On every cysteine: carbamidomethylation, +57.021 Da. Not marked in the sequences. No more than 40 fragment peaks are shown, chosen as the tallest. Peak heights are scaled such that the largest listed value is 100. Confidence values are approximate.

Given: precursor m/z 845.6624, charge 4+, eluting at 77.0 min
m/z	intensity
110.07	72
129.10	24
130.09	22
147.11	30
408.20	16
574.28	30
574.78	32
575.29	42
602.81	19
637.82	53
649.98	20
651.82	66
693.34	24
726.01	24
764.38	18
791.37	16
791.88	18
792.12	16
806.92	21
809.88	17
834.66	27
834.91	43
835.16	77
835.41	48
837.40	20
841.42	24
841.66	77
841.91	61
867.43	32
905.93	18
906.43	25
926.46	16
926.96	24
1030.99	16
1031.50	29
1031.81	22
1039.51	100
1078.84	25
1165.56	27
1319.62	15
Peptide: TPEGRASPAPGSGHPEGPGAHLDMNSLDRAQAAK [90%]
PTMs: none | Precursor error: +2.4 ppm | Residues whose order the peaks leave open: T1-A9, P10-G13, P15-E16, G17-P18, G19-A20, M24-A33
Ions assigned: 110.07 Imm-H | 129.10 y1-18 | 130.09 y1-17 | 147.11 y1 | 574.28 b13-18^2+ | 574.78 b13-18^2+ M+1 | 575.29 b13-18^2+ M+2 | 602.81 y11^2+ | 649.98 b21^3+ | 651.82 b14^2+ | 693.34 y20^3+ | 726.01 b23^3+ | 841.42 prec-17^4+ | 841.66 prec-17^4+ M+1 | 841.91 b18^2+ | 867.43 b9 | 905.93 b20^2+ | 906.43 b20^2+ M+1 | 926.46 y18^2+ | 926.96 y18^2+ M+1 | 1030.99 b22^2+ | 1031.50 b22^2+ M+1 | 1039.51 y20^2+ | 1165.56 b13 | 1319.62 y12

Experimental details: The sample analysed here came from Homo sapiens. Conditions of this sample: method: Q Exactive, LC-MS/MS. The proteins were cleaved with trypsin. The peptide ions were fragmented by HCD.